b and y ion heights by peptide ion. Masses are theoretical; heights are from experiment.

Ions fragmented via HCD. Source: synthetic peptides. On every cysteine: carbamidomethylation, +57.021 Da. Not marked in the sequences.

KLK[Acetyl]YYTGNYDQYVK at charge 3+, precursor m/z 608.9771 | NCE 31
(147.113 40) (y1),(246.181 17) (y2),(408.200 4) (y6 2+),(409.245 21) (y3),(412.292 30) (b3)
(420.237 16) (b6 2+),(537.303 28) (y4),(575.355 100) (b4),(652.330 72) (y5),(738.419 60) (b5)
(815.393 61) (y6),(839.466 16) (b6),(896.488 16) (b7),(929.436 31) (y7),(986.458 60) (y8)
(1010.531 26) (b8),(1087.505 17) (y9)

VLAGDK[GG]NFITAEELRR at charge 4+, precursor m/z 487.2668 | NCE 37
(175.119 35) (y1),(213.160 35) (b2),(222.656 12) (y3 2+),(287.177 11) (y4 2+),(351.698 5) (y5 2+)
(387.217 16) (y6 2+),(437.741 91) (y7 2+),(444.304 6) (y3),(494.283 70) (y8 2+),(535.950 12) (y12 3+)
(567.817 74) (y9 2+),(573.347 7) (y4),(616.331 17) (y15 3+),(624.838 100) (y10 2+),(702.389 5) (y5)
(745.907 32) (y11 2+),(773.426 7) (y6),(803.421 17) (y12 2+),(831.932 29) (y13 2+),(867.450 11) (y14 2+)
(874.474 19) (y7)

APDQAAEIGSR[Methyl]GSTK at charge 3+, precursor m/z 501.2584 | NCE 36
(147.113 21) (y1),(169.097 16) (b2),(248.160 3) (y2),(284.124 12) (b3),(325.185 3) (y6 2+)
(353.696 8) (y7 2+),(392.214 4) (y4),(410.238 29) (y8 2+),(412.183 18) (b4),(474.759 19) (y9 2+)
(483.220 8) (b5),(510.278 30) (y10 2+),(545.796 39) (y11 2+),(609.826 23) (y12 2+),(649.363 9) (y6)
(667.339 51) (y13 2+),(706.384 100) (y7),(715.865 9) (y14 2+),(819.468 52) (y8),(948.511 37) (y9)
(1019.548 36) (y10),(1090.585 30) (y11)

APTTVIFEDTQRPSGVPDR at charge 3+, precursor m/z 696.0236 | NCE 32
(169.097 11) (b2),(175.119 23) (y1),(270.145 7) (b3),(371.193 5) (b4),(387.199 6) (y3)
(470.261 5) (b5),(556.794 30) (y10 2+),(583.345 2) (b6),(614.307 13) (y11 2+),(678.829 14) (y12 2+)
(727.373 13) (y7),(752.363 66) (y13 2+),(808.905 100) (y14 2+),(858.439 41) (y15 2+),(859.456 12) (b8)
(908.963 45) (y16 2+),(959.487 49) (y17 2+),(1008.013 3) (y18 2+)

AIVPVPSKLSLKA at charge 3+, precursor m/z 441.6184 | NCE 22
(185.128 46) (b2),(284.197 14) (b3),(422.269 22) (y8 2+),(471.803 4) (y9 2+),(520.329 92) (y10 2+)
(569.863 100) (y11 2+),(626.405 2) (y12 2+),(843.530 31) (y8),(942.598 1) (y9)

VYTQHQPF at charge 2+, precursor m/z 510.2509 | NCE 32
(166.086 11) (y1),(263.139 100) (y2),(364.187 3) (b3),(379.185 5) (y6 2+),(391.198 4) (y3)
(492.245 6) (b4),(528.257 21) (y4),(629.304 12) (b5),(656.315 5) (y5),(757.363 48) (y6)
(920.426 14) (y7)

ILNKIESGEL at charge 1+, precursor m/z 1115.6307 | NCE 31
(227.175 24) (b2),(341.218 38) (b3),(469.313 62) (b4),(534.241 6) (y5),(582.397 100) (b5)
(647.325 7) (y6),(711.440 62) (b6),(775.420 18) (y7),(798.472 20) (b7),(855.493 13) (b8)
(889.463 21) (y8),(984.536 29) (b9),(1002.547 8) (y9)

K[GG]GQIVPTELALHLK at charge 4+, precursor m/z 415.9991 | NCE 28
(147.113 9) (y1),(260.197 7) (y2),(300.167 10) (b2),(341.206 17) (y9 3+),(347.734 2) (y6 2+)
(397.256 13) (y3),(428.225 37) (b3),(462.779 5) (y8 2+),(510.340 10) (y4),(511.306 95) (y9 2+)
(541.309 100) (b4),(560.840 4) (y10 2+),(581.377 13) (y5),(640.378 8) (b5),(694.461 18) (y6)
(823.504 27) (y7),(924.551 30) (y8),(1021.604 2) (y9)

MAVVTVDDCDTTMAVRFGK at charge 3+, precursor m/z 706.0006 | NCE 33
(147.113 13) (y1),(203.085 100) (b2),(204.134 5) (y2),(302.153 65) (b3),(351.203 8) (y3)
(401.222 3) (b4),(507.304 30) (y4),(606.372 14) (y5),(643.305 17) (y11 2+),(677.409 34) (y6)
(700.818 13) (y12 2+),(758.332 31) (y13 2+),(807.866 19) (y14 2+),(808.450 27) (y7),(858.390 51) (y15 2+)
(907.924 29) (y16 2+),(909.497 28) (y8),(957.458 11) (y17 2+),(1010.545 33) (y9),(1125.572 20) (y10)
(1285.603 13) (y11),(1400.630 4) (y12),(1515.657 20) (y13)

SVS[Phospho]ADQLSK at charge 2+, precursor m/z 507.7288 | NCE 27
(147.113 11) (y1),(187.108 43) (b2),(234.145 16) (y2),(347.229 8) (y3),(354.106 5) (b3)
(464.213 7) (y8 2+),(475.287 12) (y4),(540.170 1) (b5),(590.314 21) (y5),(661.352 19) (y6)
(668.229 1) (b6),(828.350 100) (y7),(868.345 1) (b8)

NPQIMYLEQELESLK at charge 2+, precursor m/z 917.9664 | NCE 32
(147.113 14) (y1),(212.103 15) (b2),(260.197 8) (y2),(340.162 100) (b3),(347.229 22) (y3)
(453.246 40) (b4),(476.271 18) (y4),(584.286 14) (b5),(589.356 20) (y5),(718.398 12) (y6)
(747.349 7) (b6),(812.419 2) (y13 2+),(846.457 18) (y7),(860.433 4) (b7),(860.945 10) (y14 2+)
(975.499 39) (y8),(989.476 3) (b8),(1088.583 43) (y9),(1246.577 3) (b10),(1251.647 56) (y10)
(1382.687 76) (y11),(1495.771 33) (y12),(1623.830 4) (y13)

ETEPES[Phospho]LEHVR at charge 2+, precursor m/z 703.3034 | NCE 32
(175.119 31) (y1),(231.098 13) (b2),(274.187 25) (y2),(360.140 5) (b3),(411.246 40) (y3)
(523.737 100) (y8 2+),(540.289 38) (y4),(653.373 16) (y5),(820.371 13) (y6),(1046.467 32) (y8)

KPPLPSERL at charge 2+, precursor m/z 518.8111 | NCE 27
(226.155 8) (b2),(406.237 3) (y7 2+),(436.292 2) (b4),(454.764 100) (y8 2+),(601.330 11) (y5)
(714.414 3) (y6),(811.467 40) (y7),(908.520 8) (y8)

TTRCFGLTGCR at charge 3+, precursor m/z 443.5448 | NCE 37
(175.119 24) (y1),(203.103 12) (b2),(247.113 2) (y4 2+),(335.150 11) (y2),(359.204 12) (b3)
(392.171 56) (y3),(493.219 100) (y4),(519.234 10) (b4),(563.766 7) (y9 2+),(606.303 19) (y5)
(614.290 8) (y10 2+),(663.324 18) (y6),(666.303 4) (b5),(723.324 52) (b6),(810.393 3) (y7)
(836.408 4) (b7),(970.423 2) (y8)